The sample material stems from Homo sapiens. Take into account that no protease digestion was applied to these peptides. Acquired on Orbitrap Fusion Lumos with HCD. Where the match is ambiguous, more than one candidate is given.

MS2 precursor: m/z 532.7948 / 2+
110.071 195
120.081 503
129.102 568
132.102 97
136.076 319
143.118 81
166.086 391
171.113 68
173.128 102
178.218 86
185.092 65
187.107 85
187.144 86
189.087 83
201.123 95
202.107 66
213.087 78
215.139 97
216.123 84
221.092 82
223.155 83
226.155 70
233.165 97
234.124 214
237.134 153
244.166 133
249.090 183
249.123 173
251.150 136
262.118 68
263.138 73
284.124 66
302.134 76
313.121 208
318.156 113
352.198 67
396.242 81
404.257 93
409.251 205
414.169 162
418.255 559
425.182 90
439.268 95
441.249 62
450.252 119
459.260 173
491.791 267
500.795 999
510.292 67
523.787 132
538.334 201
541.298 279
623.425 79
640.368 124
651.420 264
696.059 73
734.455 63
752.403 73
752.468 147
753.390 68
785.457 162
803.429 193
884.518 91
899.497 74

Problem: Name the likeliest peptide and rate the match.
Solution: [Gln->pyro-Glu]-QAKKVITM[Oxidation]F
Estimated confidence: very strong, 99%

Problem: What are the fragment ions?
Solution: 120.081: imm F; 166.086: y1; 249.123: y2-CH4SO; 313.121: y2; 414.169: y3; 439.268: b4; 441.249: b8-H2O²⁺; 450.252: b8²⁺; 500.795: precursor-CH4SO²⁺; 523.787: precursor-H2O²⁺; 538.334: b5; 623.425: a6; 651.420: b6; 734.455: b7-H2O; 752.468: b7; 899.497: b8

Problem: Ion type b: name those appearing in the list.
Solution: b4, b5, b6, b7 and b8.

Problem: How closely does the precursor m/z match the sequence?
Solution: The computed m/z is 532.7941; the error is therefore +1.4 ppm.